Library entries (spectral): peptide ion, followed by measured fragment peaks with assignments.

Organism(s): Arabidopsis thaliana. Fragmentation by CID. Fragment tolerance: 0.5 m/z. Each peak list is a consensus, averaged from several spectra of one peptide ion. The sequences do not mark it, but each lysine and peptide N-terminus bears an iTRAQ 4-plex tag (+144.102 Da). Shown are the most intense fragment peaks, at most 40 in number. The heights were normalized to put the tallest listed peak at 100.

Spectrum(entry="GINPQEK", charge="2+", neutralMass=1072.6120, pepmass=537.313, mz=[291.30,315.27,420.31,429.28,431.26,599.44,644.39,645.41,646.39,759.45,760.42,872.57,927.51,928.53,942.59], intensity=[20,11,10,68,2,1,3,100,26,32,10,8,4,5,2], assignment=["y1","b2","y2","b3","","","","y4","y4 iso1","y5","y5 iso1","y6","","",""])
Probability correct: 99%

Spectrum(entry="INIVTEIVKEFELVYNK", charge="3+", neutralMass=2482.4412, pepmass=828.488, mz=[485.34,568.36,569.36,584.42,667.44,668.53,714.40,715.30,729.48,779.15,780.41,781.51,787.92,788.79,797.53,810.28,817.21,852.76,853.66,900.75,909.32,910.37,928.75,949.73,950.84,951.71,958.81,1000.26,1001.10,1056.60,1057.47,1105.21,1113.51,1114.33,1115.30,1170.00,1170.86,1171.79,1176.86,1185.56], intensity=[36,51,13,31,36,21,42,37,18,32,49,13,21,16,13,15,14,87,31,18,100,34,16,17,85,36,30,77,23,33,28,17,45,71,14,35,58,17,15,17], assignment=["b3","y3","y3 iso1","b4","y4","y4 iso1","b10^2","","y9^2","y10^2","y5","y5 iso1","b11^2","","b6-NH3","","","b12^2","","","b13^2","","","b14-H2O^2","y13^2","","b14^2","y14^2","","y7","y7 iso1","","y16^2","","","","","","","y8"])
Probability correct: 99%